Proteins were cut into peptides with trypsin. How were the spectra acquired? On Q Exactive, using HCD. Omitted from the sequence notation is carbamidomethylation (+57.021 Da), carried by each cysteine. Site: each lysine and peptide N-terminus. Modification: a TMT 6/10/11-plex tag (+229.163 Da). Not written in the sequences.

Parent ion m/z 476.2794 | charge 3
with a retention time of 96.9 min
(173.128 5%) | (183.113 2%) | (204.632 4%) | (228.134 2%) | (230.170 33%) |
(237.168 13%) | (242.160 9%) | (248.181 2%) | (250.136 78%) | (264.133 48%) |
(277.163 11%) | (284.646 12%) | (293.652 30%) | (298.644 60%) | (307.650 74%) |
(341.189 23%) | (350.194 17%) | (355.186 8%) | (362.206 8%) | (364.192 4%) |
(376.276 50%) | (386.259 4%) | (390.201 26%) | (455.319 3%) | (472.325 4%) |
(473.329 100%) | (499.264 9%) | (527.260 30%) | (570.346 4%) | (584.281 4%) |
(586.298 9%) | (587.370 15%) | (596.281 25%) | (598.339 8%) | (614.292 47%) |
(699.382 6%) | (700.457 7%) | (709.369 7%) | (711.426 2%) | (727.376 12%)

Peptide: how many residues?
Residue count: 8.

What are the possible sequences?
1. CHSIINPK, 99%

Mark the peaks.
228.13 int(IN); 230.17 intact tag; 237.17 y2 2+; 264.13 b2 2+; 298.64 b3-H2O 2+; 307.65 b3 2+; 355.19 b4-H2O 2+; 362.21 a1; 364.19 b4 2+; 376.28 y1; 390.20 b1; 455.32 y2-H2O; 473.33 y2; 499.26 a2; 527.26 b2; 570.35 y3-NH3; 586.30 a3; 587.37 y3; 596.28 b3-H2O; 614.29 b3; 699.38 a4; 700.46 y4; 709.37 b4-H2O; 727.38 b4

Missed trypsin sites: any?
The peptide contains none.

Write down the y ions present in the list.
y1, y2, y3 and y4.